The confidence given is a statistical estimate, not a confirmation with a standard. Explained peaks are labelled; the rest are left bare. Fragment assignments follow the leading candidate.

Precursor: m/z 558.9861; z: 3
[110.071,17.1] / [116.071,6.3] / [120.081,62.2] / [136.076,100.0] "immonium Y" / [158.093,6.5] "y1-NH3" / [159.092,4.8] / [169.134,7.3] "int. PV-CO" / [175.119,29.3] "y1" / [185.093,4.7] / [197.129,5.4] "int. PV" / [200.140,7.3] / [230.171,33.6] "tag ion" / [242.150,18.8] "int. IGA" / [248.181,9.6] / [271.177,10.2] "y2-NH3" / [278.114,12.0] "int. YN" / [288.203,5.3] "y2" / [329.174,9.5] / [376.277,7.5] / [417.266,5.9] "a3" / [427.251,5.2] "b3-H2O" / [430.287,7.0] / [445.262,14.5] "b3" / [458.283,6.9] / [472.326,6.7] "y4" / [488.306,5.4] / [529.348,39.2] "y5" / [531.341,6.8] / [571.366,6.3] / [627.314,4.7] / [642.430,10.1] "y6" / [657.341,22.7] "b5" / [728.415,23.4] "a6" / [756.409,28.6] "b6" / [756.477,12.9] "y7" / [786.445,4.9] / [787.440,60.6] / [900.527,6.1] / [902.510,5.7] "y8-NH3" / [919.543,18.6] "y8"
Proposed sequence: [TMT6plex]-GGTDPVYNIGALLR, probability 99%
Calculated mass: 1673.9304 Da; Precursor error: +3.6 ppm; Share of listed intensity explained: 64%; Bond coverage: 9 of 13; Protein match: Syntabulin (SYBU, Q9NX95); Species: Homo sapiens; Measured neutral mass: 1673.936 Da

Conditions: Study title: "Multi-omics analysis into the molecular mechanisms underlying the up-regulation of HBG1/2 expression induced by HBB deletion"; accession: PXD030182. Material from Homo sapiens was analysed. The study asks how homozygous knockout of HBB in the human erythroid progenitor cell line HUDEP2 leads to up-regulation of HBG1/2 (fetal globin). Wild-type and HBB-knockout cells (three biological replicates each) were compared by ATAC-seq, RNA-seq, TMT-labelled proteomics and TiO2-enriched phosphoproteomics. The sample: strain: HUDEP2; material: cells; mixed conditions: wild type and HBB knockout. The digest was prepared with trypsin. The peptide ions were fragmented by HCD; the mass spectrometer was LTQ Orbitrap.